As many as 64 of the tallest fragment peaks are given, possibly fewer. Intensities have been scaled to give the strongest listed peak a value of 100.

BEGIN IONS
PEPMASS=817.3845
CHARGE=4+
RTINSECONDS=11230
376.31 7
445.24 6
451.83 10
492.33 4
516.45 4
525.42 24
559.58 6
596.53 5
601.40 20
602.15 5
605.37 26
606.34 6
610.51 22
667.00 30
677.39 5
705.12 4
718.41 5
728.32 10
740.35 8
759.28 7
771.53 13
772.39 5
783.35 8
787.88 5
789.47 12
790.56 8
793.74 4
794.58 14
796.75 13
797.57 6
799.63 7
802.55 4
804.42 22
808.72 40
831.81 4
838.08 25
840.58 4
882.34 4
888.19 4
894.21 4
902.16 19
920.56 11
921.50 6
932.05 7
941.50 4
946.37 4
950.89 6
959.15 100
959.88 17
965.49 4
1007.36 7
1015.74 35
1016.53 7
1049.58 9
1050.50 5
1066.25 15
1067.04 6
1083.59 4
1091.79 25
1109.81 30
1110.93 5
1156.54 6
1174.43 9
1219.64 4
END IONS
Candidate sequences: {"[TMT6plex]-FDIPSMESTLNQSAMMETLYSDPHHR": "near certain"}
Molecular formula: C137[13C]4H217N36[15N]O46S3
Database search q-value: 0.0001
Source protein: Centrosomal protein of 85 kDa (CEP85, Q6P2H3)
Neutral mass: 3265.509 Da
Identified fragments: 492.33 is b2 | 525.42 is b7 2+ | 605.37 is b3 | 606.34 is b3 iso1 | 740.35 is y19 3+ | 771.53 is b5-H2O | 772.39 is b5-H2O iso1 | 789.47 is b5 | 794.58 is y13 2+ | 838.08 is y14 2+ | 840.58 is b13 2+ | 902.16 is y15 2+ | 920.56 is b6 | 921.50 is b6 iso1 | 941.50 is b15 2+ | 959.15 is y16 2+ | 1015.74 is y17 2+ | 1049.58 is b7 | 1050.50 is b7 iso1 | 1066.25 is y18 2+ | 1109.81 is y19 2+ | 1174.43 is y20 2+ | 1219.64 is b9-H2O

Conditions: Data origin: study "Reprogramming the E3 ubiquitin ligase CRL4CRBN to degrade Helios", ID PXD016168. Organism of origin: Homo sapiens. Conditions of this sample: run type: fraction series; strain: Jurkat; material: cells; health: T-cell acute lymphoblastic leukemia cell line; time: 4 hours; tmt channels: vehicle (DMSO) x3, ALV1 1 µM, ALV2 1 µM; fraction: 3. Enzymatic digestion was performed using trypsin. The peptide ions were fragmented by CID; the mass spectrometer was Orbitrap Fusion Lumos. Fragments were measured at unit resolution, so match them within 0.5 m/z.